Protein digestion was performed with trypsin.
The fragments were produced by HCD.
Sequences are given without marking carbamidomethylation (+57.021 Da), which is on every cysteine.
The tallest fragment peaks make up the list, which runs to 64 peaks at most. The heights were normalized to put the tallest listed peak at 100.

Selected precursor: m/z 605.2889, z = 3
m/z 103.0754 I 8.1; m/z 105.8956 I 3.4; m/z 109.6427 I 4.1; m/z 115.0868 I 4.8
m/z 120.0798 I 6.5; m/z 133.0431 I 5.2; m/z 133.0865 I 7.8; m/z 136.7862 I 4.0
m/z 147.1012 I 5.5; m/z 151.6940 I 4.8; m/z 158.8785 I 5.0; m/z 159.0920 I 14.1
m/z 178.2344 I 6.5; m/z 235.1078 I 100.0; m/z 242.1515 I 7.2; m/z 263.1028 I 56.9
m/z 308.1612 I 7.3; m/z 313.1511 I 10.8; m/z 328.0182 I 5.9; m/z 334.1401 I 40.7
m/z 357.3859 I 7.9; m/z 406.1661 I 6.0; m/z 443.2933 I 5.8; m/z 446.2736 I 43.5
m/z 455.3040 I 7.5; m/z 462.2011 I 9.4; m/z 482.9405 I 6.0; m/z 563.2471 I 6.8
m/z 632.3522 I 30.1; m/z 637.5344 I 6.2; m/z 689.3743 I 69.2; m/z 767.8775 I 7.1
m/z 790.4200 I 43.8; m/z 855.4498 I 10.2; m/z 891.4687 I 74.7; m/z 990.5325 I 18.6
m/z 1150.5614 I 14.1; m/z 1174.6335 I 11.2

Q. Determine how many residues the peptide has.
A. It contains 17 residues.

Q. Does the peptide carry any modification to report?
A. No reportable modification.

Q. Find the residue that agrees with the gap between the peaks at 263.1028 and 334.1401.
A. Gap 71.0373: alanine (A), residue mass 71.0371.

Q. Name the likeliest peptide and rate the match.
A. DFAAGTTCVTTGWGLTR, probability 0.99

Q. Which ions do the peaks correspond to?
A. 120.0798 [immonium F], 133.0431 [immonium C(cam)], 159.0920 [immonium W], 235.1078 [a_2], 263.1028 [b_2], 334.1401 [b_3], 446.2736 [y_4], 462.2011 [b_5], 563.2471 [b_6], 632.3522 [y_5], 689.3743 [y_6], 767.8775 [y_15-NH3^2], 790.4200 [y_7], 891.4687 [y_8], 990.5325 [y_9], 1150.5614 [y_10]

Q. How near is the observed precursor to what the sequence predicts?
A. The expected m/z is 605.2894, making the error -0.9 ppm.

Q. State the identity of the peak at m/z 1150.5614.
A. The identity of the m/z 1150.5614 peak is y_10: the last 10 residues (CVTTGWGLTR), charge 1+.